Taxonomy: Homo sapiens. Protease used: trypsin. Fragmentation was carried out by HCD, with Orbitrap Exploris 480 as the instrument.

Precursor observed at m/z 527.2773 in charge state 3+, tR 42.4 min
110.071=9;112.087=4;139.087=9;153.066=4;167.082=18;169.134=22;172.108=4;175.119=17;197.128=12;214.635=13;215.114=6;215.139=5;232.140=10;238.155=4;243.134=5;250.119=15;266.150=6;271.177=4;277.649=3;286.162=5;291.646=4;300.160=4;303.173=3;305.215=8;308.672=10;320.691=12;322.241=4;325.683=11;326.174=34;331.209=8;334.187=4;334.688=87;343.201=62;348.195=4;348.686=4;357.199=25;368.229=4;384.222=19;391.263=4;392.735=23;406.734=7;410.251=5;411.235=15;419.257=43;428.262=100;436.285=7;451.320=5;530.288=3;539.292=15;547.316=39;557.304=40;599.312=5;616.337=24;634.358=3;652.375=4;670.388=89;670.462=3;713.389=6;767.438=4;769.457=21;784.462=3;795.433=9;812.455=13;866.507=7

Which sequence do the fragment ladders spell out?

With a charge of 3+, the precursor at m/z 527.2773 amounts to 1578.810 Da as a neutral molecule.

y ions in order from the C-terminus, measured from water plus a proton (19.018):
y1 175.119: +156.101 = R
y2 232.140: +57.021 = G
y3 331.209: +99.069 = V
y4 428.262: +97.053 = P
y5 557.304: +129.042 = E
y6 670.388: +113.084 = L/I
y7 769.457: +99.069 = V
y8 866.507: +97.050 = P
End of the y ladder to MH+: 713.31 = residues left unassigned

The b series is read from the N-terminus and starts from a proton (1.007):
b1 419.257: +418.250 = N with the terminal +304.21
b2 547.316: +128.059 = Q

The complement of y 866.507 lies 167.00 from b 547.316: S(+79.97)

The match is (+304.21)-NQS(+79.97)PVLEPVGR (calculated mass 1578.809 Da). The masses do not tell L from I, so that choice is not read from the ladders.

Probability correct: 0.99
Assigned peaks:
112.087	imm(R-NH3)
169.134	int. PV-CO
175.119	y1
197.128	int. PV
214.635	y4++
215.114	y2-NH3
215.139	int. LE-CO
232.140	y2
243.134	int. LE
305.215	whole tag
331.209	y3
391.263	a1
410.251	y4-H2O
411.235	y4-NH3
419.257	b1
428.262	y4
530.288	b2-NH3
539.292	y5-H2O
547.316	b2
557.304	y5
616.337	b3-H3PO4
652.375	y6-H2O
670.388	y6
713.389	b4-H3PO4
769.457	y7
812.455	b5-H3PO4
866.507	y8